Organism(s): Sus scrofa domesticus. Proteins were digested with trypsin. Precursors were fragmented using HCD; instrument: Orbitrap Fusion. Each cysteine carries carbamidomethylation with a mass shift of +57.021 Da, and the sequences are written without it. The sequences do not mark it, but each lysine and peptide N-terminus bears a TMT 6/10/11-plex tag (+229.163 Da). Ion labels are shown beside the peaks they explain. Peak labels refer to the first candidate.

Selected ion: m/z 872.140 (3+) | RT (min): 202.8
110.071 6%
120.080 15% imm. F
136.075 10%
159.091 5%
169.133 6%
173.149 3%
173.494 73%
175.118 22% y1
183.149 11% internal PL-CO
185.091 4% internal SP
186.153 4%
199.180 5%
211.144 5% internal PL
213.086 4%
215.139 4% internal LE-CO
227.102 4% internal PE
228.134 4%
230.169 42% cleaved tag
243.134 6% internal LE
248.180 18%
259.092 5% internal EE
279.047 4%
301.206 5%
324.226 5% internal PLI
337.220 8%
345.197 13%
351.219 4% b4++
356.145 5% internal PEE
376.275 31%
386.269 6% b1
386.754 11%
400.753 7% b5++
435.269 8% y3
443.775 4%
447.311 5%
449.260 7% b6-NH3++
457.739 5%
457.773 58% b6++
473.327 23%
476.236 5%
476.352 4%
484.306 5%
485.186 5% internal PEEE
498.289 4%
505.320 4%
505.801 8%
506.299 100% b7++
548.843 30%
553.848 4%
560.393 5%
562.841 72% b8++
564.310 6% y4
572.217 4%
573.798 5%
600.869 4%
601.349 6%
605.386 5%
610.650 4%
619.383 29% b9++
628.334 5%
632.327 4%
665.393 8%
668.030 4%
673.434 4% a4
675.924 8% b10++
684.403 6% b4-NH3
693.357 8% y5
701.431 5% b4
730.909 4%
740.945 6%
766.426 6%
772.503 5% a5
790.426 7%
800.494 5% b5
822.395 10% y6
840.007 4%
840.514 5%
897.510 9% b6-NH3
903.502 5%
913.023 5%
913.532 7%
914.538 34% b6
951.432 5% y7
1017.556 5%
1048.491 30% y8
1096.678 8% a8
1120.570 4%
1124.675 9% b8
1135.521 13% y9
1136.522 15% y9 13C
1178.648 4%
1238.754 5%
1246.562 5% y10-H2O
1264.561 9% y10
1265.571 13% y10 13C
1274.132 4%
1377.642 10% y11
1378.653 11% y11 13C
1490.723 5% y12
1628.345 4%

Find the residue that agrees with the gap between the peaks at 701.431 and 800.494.
The separation is 99.063, consistent with valine (V) at residue mass 99.068.

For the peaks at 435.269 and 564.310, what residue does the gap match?
A gap of 129.041 fits glutamate (E), residue mass 129.043.

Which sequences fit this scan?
{"RPAFVNPLILESPEEEELFR": 0.99}

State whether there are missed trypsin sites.
No.

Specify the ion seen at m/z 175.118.
Ion y1 is the peak at m/z 175.118: the last residue (R), charge 1+.

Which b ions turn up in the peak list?
b1, b4, b5, b6, b7, b8, b9 and b10.